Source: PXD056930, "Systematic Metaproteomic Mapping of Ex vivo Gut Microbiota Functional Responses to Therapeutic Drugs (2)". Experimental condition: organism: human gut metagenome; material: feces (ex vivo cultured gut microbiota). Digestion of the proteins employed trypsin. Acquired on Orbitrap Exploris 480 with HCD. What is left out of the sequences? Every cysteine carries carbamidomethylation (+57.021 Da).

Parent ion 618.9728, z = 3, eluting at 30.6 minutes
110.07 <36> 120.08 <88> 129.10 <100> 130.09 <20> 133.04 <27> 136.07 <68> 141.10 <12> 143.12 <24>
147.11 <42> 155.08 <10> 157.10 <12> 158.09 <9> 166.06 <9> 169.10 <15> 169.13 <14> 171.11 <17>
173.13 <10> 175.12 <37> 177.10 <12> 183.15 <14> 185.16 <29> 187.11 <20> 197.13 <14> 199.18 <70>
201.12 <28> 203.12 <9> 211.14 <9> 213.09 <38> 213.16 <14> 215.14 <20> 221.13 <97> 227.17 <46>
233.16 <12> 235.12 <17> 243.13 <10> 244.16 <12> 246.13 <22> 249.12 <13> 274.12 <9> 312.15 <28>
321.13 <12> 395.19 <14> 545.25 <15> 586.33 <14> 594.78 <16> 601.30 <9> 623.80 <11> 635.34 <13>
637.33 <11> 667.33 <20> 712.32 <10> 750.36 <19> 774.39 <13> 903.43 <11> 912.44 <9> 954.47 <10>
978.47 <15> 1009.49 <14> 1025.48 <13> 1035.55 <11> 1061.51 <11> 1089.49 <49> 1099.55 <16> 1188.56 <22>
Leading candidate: ILEPDVVGEEHYEVAR - high, 90%
Modified residues: none
Theoretical neutral mass: 1853.9159 Da
Neutral mass: 1853.897 Da
Residues whose order the peaks leave open: P4-V6, G8-E9, Y12-A15
Fragment matches:
110.07 <36>[Imm-H] 120.08 <88>[unassigned] 129.10 <100>[unassigned] 130.09 <20>[unassigned] 133.04 <27>[unassigned] 136.07 <68>[Imm-Y] 141.10 <12>[unassigned] 143.12 <24>[unassigned]
147.11 <42>[unassigned] 155.08 <10>[unassigned] 157.10 <12>[unassigned] 158.09 <9>[y1-17] 166.06 <9>[unassigned] 169.10 <15>[unassigned] 169.13 <14>[unassigned] 171.11 <17>[unassigned]
173.13 <10>[unassigned] 175.12 <37>[y1] 177.10 <12>[unassigned] 183.15 <14>[unassigned] 185.16 <29>[unassigned] 187.11 <20>[unassigned] 197.13 <14>[unassigned] 199.18 <70>[a2]
201.12 <28>[unassigned] 203.12 <9>[unassigned] 211.14 <9>[unassigned] 213.09 <38>[unassigned] 213.16 <14>[unassigned] 215.14 <20>[unassigned] 221.13 <97>[unassigned] 227.17 <46>[b2]
233.16 <12>[unassigned] 235.12 <17>[unassigned] 243.13 <10>[unassigned] 244.16 <12>[unassigned] 246.13 <22>[unassigned] 249.12 <13>[unassigned] 274.12 <9>[unassigned] 312.15 <28>[internal-PDV]
321.13 <12>[unassigned] 395.19 <14>[unassigned] 545.25 <15>[y9(2+)] 586.33 <14>[unassigned] 594.78 <16>[y10(2+)] 601.30 <9>[unassigned] 623.80 <11>[unassigned] 635.34 <13>[unassigned]
637.33 <11>[y5] 667.33 <20>[unassigned] 712.32 <10>[unassigned] 750.36 <19>[y13(2+)] 774.39 <13>[y6] 903.43 <11>[y7] 912.44 <9>[unassigned] 954.47 <10>[unassigned]
978.47 <15>[unassigned] 1009.49 <14>[unassigned] 1025.48 <13>[unassigned] 1035.55 <11>[unassigned] 1061.51 <11>[unassigned] 1089.49 <49>[y9] 1099.55 <16>[unassigned] 1188.56 <22>[y10]